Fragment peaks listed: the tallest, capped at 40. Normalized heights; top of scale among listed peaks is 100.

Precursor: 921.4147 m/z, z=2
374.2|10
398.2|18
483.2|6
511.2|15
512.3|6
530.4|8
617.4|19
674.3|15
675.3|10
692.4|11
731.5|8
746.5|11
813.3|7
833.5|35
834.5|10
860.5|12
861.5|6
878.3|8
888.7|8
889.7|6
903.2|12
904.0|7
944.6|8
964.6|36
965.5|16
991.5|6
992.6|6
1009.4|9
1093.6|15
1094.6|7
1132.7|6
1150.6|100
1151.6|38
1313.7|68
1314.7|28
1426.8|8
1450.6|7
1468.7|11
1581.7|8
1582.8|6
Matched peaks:
374.2 → y3+ +INK
530.4 → y5+ +GV
617.4 → y6+ +S
746.5 → y7+ +E
833.5 → y8+ +S
964.6 → y9+ +M
1093.6 → y10+ +E
1150.6 → y11+ +G
1313.7 → y12+ +Y
1426.8 → y13+ +L
692.4 → b6+
1009.4 → b9+ +GEM
1468.7 → b14+
1581.7 → b15+ +I
1132.7 → y11-H2O+
398.2 → b4-H2O+
511.2 → b5-H2O+
674.3 → b6-H2O+
731.5 → b7-H2O+
860.5 → b8-H2O+
991.5 → b9-H2O+
1450.6 → b14-H2O+
834.5 → y8+ 13C
965.5 → y9+ 13C
1094.6 → y10+ 13C
1151.6 → y11+ 13C
1314.7 → y12+ 13C
1582.8 → b15+ 13C
Sequences that fit:
1. EGNDLYGEMSESGVINK	almost certain
PTMs: none
Calculated mass: 1840.8149 Da
Intensity explained: 86%
Cleavages seen: 11 of 16
Source protein: ATP synthase subunit beta (atpD, A0A1M6BYC6)
Species: Butyrivibrio fibrisolvens
Precursor neutral mass: 1840.815 Da
Residues whose order the peaks leave open: E1-D4, G13-V14, N16-K17

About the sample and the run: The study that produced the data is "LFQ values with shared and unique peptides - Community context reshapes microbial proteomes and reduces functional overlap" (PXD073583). Cell pellets sonicated, proteins separated by SDS-PAGE with in-gel digestion, or S-Trap plus basic pH reversed-phase fractionation for pairwise pellets; supernatants enriched with StrataClean beads then gel. C18 nanoLC, CID data-dependent MS/MS on LTQ Orbitrap, Velos Pro or Elite. Conditions of this sample: medium: YCFA medium. The peptides come from proteins digested with trypsin. The fragmentation method was CID. Fragment m/z values are accurate only to about 0.5.